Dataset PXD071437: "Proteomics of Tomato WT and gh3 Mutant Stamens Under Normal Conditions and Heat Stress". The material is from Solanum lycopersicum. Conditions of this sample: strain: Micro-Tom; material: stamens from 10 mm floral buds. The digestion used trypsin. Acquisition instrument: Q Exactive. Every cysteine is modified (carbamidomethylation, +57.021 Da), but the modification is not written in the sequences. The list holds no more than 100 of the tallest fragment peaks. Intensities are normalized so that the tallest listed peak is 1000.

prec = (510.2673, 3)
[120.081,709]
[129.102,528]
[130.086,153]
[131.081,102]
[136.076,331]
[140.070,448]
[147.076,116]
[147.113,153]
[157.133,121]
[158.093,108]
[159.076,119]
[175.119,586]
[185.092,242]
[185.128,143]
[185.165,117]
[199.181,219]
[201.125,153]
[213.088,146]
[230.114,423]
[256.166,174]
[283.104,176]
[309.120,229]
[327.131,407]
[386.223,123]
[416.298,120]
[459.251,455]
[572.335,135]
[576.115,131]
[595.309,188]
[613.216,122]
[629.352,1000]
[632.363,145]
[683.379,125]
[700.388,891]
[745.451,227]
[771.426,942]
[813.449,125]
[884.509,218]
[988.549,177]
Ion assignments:
175.119	y1 +R
459.251	y3 +FH
572.335	y4 +I
629.352	y5 +G
700.388	y6 +A
771.426	y7 +A
884.509	y8 +L
158.093	y1-17
213.088	b2-18
327.131	b3-18
131.081	internal-AS-28
157.133	internal-AL-28
159.076	internal-AS
185.128	internal-AL
230.114	internal-ASA
256.166	internal-AAL
120.081	imm F
Peptide: ETNASAALAAGIFHR 0.99
Modified residues: none; Formula: C66H105N21O21; Calculated mass: 1527.7794 Da; Precursor error: +0.4 ppm; Matched intensity: 61%; Species: Solanum lycopersicum